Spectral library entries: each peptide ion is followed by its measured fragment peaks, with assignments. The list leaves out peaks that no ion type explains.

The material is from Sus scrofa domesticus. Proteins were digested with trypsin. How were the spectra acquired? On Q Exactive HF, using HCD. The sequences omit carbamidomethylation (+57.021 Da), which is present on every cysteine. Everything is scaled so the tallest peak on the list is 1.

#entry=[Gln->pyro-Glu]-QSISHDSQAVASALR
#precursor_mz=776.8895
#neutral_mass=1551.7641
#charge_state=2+
    (110.072 : 0.639) "imm. H"
    (175.119 : 0.411) "y1"
    (225.098 : 0.149) "internal-SH"
    (340.125 : 0.165) "internal-SHD"
    (359.243 : 0.184) "y3"
    (446.272 : 0.215) "y4"
    (508.253 : 0.384) "a5"
    (517.310 : 0.547) "y5"
    (518.236 : 0.180) "b5-H2O"
    (536.239 : 0.174) "b5"
    (577.801 : 0.359) "y11^2"
    (616.381 : 0.275) "y6"
    (621.314 : 0.273) "y12^2"
    (651.273 : 0.427) "b6"
    (687.415 : 0.459) "y7"
    (767.883 : 0.248) "parent-H2O^2"
    (815.474 : 0.344) "y8"
    (902.504 : 0.798) "y9"
    (1017.529 : 1.000) "y10"
    (1154.587 : 0.194) "y11"
Confidence: near certain